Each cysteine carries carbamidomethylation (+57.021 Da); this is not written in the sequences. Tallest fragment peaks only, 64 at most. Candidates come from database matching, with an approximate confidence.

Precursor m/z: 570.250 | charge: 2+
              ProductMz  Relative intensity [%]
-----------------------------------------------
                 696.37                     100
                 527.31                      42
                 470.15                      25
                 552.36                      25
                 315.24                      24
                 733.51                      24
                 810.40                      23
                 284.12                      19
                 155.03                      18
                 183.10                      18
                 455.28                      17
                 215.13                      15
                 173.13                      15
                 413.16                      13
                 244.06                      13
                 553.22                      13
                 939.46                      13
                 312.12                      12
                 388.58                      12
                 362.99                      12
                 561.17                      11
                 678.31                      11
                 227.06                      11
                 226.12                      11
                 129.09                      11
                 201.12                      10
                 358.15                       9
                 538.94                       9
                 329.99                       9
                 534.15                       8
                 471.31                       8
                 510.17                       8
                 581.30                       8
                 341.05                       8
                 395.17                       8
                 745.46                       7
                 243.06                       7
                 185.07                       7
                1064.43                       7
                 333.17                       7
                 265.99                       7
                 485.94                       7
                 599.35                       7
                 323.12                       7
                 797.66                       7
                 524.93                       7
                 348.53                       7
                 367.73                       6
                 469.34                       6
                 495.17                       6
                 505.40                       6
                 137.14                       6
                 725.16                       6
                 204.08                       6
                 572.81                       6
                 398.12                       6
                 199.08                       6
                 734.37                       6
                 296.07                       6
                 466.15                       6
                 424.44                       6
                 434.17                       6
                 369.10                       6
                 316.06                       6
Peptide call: EAENPEGEEK[Label:13C(6)15N(2)] 0.99
Mods: a heavy SILAC label on K10 | Elemental formula: C39[13C]6H70N10[15N]2O22 | Matched intensity: 43% | Backbone bonds with an ion: 8 of 9 | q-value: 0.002 | Precursor neutral mass: 1138.485 Da
Annotated peaks: 137.14 = y1-H2O+, 155.03 = y1+, 173.13 = a2+, 183.10 = b2-H2O+, 201.12 = b2+, 284.12 = y2+, 312.12 = b3-H2O+, 329.99 = b3+, 395.17 = y3-H2O+, 413.16 = y3+, 470.15 = y4+, 471.31 = y4+ iso1, 561.17 = prec-H2O++, 581.30 = y5-H2O+, 599.35 = y5+, 678.31 = y6-H2O+, 696.37 = y6+, 810.40 = y7+, 939.46 = y8+

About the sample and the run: Species of origin: Homo sapiens. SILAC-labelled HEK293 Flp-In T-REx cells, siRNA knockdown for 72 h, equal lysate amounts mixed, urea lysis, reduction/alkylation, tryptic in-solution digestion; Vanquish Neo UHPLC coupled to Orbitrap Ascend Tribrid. Sample details: strain: HEK293 Flp-In T-REx; material: whole cell lysate; medium: SILAC DMEM high glucose with 10% dialyzed FBS; time: 72 h after siRNA transfection; silac mix: TRABD siRNA versus non-targeting siRNA. For digestion, trypsin was used. Instrument and fragmentation method: Orbitrap Ascend, HCD. Expect fragment mass errors of up to 0.5 m/z.